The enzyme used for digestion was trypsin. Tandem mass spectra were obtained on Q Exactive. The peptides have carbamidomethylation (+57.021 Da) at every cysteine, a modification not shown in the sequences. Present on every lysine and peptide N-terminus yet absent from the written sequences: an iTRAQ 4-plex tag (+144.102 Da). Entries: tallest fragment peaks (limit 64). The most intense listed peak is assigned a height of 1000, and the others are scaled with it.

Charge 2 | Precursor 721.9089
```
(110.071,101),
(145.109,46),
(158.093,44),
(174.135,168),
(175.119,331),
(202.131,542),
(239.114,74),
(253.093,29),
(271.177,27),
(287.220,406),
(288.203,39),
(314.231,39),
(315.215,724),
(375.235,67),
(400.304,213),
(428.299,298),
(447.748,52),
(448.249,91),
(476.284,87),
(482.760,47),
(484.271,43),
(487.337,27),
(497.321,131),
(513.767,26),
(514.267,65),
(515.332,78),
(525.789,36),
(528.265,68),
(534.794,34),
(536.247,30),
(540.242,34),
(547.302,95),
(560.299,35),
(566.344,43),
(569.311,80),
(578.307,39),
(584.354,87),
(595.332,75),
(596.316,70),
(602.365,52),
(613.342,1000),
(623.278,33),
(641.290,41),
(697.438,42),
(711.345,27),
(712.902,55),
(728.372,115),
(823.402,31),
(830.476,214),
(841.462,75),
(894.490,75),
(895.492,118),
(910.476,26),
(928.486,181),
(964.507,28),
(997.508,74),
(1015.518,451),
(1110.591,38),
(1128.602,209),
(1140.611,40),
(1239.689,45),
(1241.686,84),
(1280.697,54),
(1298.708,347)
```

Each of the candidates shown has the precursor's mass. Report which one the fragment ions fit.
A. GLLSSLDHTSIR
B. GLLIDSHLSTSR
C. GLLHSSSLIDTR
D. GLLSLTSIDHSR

A = GLLSSLDHTSIR. Matched b and y ions: 19 for A, 7 for B, 7 for C and 9 for D.

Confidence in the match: 0.99
Identified fragments: immonium H (110.071), tag ion (145.109), y1-NH3 (158.093), a1 (174.135), y1 (175.119), b1 (202.131), int. HT (239.114), int. DH (253.093), y2-NH3 (271.177), a2 (287.220), y2 (288.203), b2 (315.215), y3 (375.235), a3 (400.304), b3 (428.299), y4 (476.284), b8²⁺ (484.271), a4 (487.337), b4-H2O (497.321), b4 (515.332), b9-H2O²⁺ (525.789), b9²⁺ (534.794), b10-H2O²⁺ (569.311), b10²⁺ (578.307), b5-H2O (584.354), y5-H2O (595.332), y5-NH3 (596.316), b5 (602.365), y5 (613.342), b6-H2O (697.438), y6-NH3 (711.345), precursor-H2O²⁺ (712.902), y6 (728.372), b7 (830.476), y8-H2O (910.476), y8 (928.486), y9-H2O (997.508), y9 (1015.518), y10-H2O (1110.591), y10 (1128.602), y11 (1241.686)